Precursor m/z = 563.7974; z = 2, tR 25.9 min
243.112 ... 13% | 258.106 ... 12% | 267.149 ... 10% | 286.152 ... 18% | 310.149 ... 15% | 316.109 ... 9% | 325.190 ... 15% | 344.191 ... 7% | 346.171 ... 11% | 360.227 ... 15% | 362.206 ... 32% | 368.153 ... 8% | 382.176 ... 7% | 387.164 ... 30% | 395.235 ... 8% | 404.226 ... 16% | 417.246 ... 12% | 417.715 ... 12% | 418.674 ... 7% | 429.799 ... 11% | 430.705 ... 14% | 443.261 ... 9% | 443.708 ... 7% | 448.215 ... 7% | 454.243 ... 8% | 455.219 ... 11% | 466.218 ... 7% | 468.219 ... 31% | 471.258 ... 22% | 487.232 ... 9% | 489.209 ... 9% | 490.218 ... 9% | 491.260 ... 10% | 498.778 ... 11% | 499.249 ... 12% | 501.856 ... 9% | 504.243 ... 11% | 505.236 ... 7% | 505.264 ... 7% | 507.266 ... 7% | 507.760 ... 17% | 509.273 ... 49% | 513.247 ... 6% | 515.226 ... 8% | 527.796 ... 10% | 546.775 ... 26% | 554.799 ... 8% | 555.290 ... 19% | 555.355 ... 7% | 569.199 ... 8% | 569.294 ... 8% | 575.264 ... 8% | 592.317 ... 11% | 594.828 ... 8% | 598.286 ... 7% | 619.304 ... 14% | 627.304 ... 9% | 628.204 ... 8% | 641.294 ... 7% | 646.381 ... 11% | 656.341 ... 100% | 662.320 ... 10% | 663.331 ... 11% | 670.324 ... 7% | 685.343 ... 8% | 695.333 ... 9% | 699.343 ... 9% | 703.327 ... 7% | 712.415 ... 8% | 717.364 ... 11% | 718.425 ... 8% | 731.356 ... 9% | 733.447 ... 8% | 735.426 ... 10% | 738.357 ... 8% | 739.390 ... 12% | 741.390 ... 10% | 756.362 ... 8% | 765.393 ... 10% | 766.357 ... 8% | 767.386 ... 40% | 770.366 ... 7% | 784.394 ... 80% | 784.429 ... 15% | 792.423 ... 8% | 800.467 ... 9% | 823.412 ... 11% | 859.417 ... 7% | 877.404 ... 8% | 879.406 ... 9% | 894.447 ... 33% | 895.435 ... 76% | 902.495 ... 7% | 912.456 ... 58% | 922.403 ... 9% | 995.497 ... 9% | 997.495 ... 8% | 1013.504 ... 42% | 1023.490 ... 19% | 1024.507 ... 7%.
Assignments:
362.21  y3+
509.27  y4+
656.34  y5+
784.39  y6+
912.46  y7+
1013.50  y8+
471.26  b4+
765.39  b6+
344.19  y3-H2O+
491.26  y4-H2O+
894.45  y7-H2O+
895.44  y7-NH3+
448.22  y7-NH3++
995.50  y8-H2O+
325.19  b3-H2O+
443.26  a4+
554.80  parent-H2O++
555.29  parent-NH3++
382.18  internal FFS
Assignment: LTQQFFSQK
Confidence: 99%
Modified residues: none | Calculated monoisotopic mass: 1125.5819 Da | Matched intensity: 40% | Backbone bonds with an ion: 6 of 8 | Taxon: Brucella abortus | Precursor neutral mass: 1125.580 Da | Order not fixed by the main ion series: S7-K9

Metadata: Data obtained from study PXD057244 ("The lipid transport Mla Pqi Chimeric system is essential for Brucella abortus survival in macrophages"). Origin (species): Brucella abortus. Sample conditions: material: cell lysate; extract: Strep-tag affinity pull-down of MpcA (MagStrep XT beads). Proteolysis was carried out with trypsin. What were the spectra measured on? timsTOF Pro.